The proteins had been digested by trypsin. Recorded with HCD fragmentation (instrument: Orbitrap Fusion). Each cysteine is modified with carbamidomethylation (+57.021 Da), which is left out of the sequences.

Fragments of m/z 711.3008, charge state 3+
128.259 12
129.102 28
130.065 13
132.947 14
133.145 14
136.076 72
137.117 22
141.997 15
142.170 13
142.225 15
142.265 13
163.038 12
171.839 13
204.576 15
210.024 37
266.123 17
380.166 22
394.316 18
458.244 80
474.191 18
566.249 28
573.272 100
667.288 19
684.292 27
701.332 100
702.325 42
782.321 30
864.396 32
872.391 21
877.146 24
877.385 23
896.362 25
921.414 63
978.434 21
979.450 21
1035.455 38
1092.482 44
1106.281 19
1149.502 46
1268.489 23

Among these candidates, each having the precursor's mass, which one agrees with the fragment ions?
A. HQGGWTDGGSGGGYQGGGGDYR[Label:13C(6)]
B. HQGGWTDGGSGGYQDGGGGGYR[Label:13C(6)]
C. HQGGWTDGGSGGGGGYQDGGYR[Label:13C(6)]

Chosen: C (HQGGWTDGGSGGGGGYQDGGYR[Label:13C(6)]). Match counts for b and y ions: 11 for A, 11 for B and 16 for C.

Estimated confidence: 0.99
Ions assigned:
ion	m/z
y_4+	458.24
y_5+	573.27
y_6+	701.33
y_7+	864.40
y_8+	921.41
y_9+	978.43
y_10+	1035.46
y_11+	1092.48
y_12+	1149.50
b_2+	266.12
b_4+	380.17
b_5+	566.25
b_6+	667.29
b_7+	782.32
b_9+	896.36
b_15+	1268.49
y_6-NH3+	684.29
Y immonium	136.08